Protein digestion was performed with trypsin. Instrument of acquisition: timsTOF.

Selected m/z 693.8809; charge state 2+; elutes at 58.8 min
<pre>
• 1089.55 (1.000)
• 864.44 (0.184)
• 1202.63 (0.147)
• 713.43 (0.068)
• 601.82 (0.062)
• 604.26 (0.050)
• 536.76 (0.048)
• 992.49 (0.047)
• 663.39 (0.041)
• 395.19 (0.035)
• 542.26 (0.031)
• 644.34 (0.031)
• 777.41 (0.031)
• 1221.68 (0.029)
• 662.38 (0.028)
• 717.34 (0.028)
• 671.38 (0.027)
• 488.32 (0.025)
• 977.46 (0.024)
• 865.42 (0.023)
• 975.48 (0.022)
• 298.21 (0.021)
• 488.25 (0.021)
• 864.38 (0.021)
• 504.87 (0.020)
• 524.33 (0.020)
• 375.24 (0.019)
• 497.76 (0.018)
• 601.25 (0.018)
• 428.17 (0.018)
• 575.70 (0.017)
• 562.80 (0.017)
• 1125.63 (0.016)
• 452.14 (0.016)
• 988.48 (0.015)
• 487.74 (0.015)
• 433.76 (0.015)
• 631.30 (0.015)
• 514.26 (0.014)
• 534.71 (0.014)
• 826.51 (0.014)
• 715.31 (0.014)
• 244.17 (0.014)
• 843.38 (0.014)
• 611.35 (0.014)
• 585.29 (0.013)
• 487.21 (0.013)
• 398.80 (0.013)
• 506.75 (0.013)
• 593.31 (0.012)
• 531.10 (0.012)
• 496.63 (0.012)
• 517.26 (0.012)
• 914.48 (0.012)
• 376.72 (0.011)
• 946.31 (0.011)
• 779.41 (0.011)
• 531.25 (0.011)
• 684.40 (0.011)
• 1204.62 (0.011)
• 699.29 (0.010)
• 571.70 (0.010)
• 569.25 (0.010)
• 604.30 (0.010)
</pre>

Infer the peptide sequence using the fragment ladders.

The precursor ion (m/z 693.8809, charge 2+) has a neutral mass of 1385.747 Da.

Take water plus a proton (19.018) as the start and read the y series from the C-terminus:
y? 375.24: +356.22 = a stretch of undetermined residues
y? 488.32: +113.08 = L/I
y? 662.38: +174.06 = a mass that would fit S + S
y? 777.41: +115.03 = D
y? 864.44: +87.03 = S
y? 992.49: +128.05 = Q
y? 1089.55: +97.06 = P
y? 1202.63: +113.08 = L/I
Difference between MH+ and the last y ion: 184.12 = a gap that fits A + L/I (order open)

The b ions, taken from the N-terminus, build up from a proton (1.007):
b? 298.21: +297.20 = a stretch of undetermined residues
b? 1125.63: +827.42 = a stretch of undetermined residues
The gap from the last b ion to the whole peptide (MH+, less water) is 243.11, which corresponds to a gap that fits D + K, or G + W, or R + S (order open)

Given the precursor mass, the b ion at 1125.63 and the y ion at 375.24 break bonds that are 113.11 apart: L/I

Partial sequence: [184.12]LPQSD[174.06]LL[243.11]. Any L could be I.

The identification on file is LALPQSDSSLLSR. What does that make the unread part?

The gap of 184.12 is LA, calculated 184.121.
The gap of 174.06 is SS, calculated 174.064.
The gap of 243.11 is SR, calculated 243.133.
The peptide's calculated mass is 1385.751 Da.

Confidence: firm, 99%
Ion assignments:
298.21	b3
375.24	y3
428.17	internal-PQSD
487.74	y9-H2O²⁺
488.32	y4
536.76	y10-NH3²⁺
593.31	y11-NH3²⁺
601.82	y11²⁺
662.38	y6
777.41	y7
864.44	y8
975.48	y9-NH3
992.49	y9
1089.55	y10
1125.63	b11
1202.63	y11